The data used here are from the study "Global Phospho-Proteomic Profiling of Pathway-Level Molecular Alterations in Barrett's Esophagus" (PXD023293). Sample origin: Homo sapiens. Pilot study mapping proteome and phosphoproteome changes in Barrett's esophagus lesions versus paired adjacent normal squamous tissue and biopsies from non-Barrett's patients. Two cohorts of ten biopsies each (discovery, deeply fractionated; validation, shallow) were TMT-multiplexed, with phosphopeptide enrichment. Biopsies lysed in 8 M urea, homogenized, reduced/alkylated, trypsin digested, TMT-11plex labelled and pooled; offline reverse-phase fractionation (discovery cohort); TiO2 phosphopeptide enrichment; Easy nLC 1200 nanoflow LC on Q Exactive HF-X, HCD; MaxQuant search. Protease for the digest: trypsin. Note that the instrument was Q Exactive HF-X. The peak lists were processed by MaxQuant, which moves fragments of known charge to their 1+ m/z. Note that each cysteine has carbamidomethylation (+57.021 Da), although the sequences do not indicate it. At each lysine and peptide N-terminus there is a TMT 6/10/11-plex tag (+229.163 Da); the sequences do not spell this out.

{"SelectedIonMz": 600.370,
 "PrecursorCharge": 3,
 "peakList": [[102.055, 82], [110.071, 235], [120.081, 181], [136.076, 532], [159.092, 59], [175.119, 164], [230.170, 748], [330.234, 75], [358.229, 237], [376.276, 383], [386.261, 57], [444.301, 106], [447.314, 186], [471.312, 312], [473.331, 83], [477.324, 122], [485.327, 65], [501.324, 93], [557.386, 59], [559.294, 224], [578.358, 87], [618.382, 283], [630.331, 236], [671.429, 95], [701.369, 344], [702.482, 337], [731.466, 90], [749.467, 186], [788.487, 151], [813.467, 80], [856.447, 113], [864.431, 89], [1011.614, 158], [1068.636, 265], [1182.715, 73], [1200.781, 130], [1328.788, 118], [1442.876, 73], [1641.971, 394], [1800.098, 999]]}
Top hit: QIFIGPPDIKGR
Confidence: 0.99
Molecular formula: C78[13C]8H141N19[15N]2O20 | Calculated monoisotopic mass: 1798.0871 Da | Intensity explained: 38% | Bonds covered: 7 of 11 | Protein: Mitochondrial inner membrane m-AAA protease component AFG3L2 (AFG3L2, Q9Y4W6) | Position in protein: 472-483 | Organism: Homo sapiens | Order not shown by the fragments: P6-D8, I9-G11
Peak annotations:
120.08 → F immonium
175.12 → y1
230.17 → cleaved tag
330.23 → a1
358.23 → b1
471.31 → b2
618.38 → b3
702.48 → y4
731.47 → b4
788.49 → b5
1011.61 → y7
1068.64 → y8
1328.79 → y10